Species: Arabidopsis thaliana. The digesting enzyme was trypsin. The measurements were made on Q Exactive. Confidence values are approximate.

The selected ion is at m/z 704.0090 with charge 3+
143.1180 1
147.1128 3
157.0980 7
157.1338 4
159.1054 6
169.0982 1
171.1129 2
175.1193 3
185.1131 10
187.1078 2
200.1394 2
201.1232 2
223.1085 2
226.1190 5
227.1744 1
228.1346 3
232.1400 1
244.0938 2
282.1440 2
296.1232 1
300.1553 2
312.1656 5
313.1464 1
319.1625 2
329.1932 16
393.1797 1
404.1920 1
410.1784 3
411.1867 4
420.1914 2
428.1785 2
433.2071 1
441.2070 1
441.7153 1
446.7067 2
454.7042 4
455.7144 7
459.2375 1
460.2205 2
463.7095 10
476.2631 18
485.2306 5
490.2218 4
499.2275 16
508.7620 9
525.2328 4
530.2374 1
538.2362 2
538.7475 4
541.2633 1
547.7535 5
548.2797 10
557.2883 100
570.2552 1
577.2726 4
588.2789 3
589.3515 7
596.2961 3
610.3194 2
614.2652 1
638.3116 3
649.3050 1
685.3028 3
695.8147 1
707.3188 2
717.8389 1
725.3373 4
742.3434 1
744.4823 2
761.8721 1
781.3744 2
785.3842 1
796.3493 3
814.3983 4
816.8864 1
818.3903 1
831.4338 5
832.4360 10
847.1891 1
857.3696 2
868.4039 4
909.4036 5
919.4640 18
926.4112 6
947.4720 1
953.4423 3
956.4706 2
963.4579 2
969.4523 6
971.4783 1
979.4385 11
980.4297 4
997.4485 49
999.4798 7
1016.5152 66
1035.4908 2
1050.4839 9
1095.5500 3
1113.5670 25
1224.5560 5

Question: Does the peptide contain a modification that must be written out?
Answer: None.

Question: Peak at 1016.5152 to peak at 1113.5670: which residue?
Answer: The difference is 97.0518, which corresponds to proline (P), residue mass 97.0528.

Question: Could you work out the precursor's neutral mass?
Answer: 2109.005 Da [(m/z − 1.00728) × 3].

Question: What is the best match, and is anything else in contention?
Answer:
  SPQFQHSNAPPSENLFPGR - very strong

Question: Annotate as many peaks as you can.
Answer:
y1 175.12
y2 232.14
y3 329.19
y4 476.26
y5 589.35
y7 832.44
y8 919.46
y9 1016.52
y9(2+) 508.76
y10 1113.57
y10(2+) 557.29
y14(2+) 761.87
y17(2+) 963.46
b3 313.15
b4 460.22
b5 588.28
b6 725.34
b8 926.41
b8(2+) 463.71
b9 997.45
b9(2+) 499.23
b10(2+) 547.75
y3-NH3 312.17
y4-NH3 459.24
y9-NH3 999.48
y10-H2O 1095.55
y10-H2O(2+) 548.28
b3-NH3 296.12
b6-H2O 707.32
b8-H2O(2+) 454.70
b9-H2O 979.44
b9-NH3 980.43
b9-H2O(2+) 490.22
b10-H2O(2+) 538.75
a2 157.10
a9 969.45
AP internal 169.10
NL-CO internal 200.14
PQ internal 226.12
NL internal 228.13
EN internal 244.09
PPS internal 282.14
QFQ internal 404.19
HSNA internal 410.18
PPSE internal 411.19
PSEN internal 428.18
PPSEN internal 525.23
PSENL internal 541.26
PPSENL internal 638.31

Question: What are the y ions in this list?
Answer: y1, y2, y3, y4, y5, y7, y8, y9, y10, y14 and y17.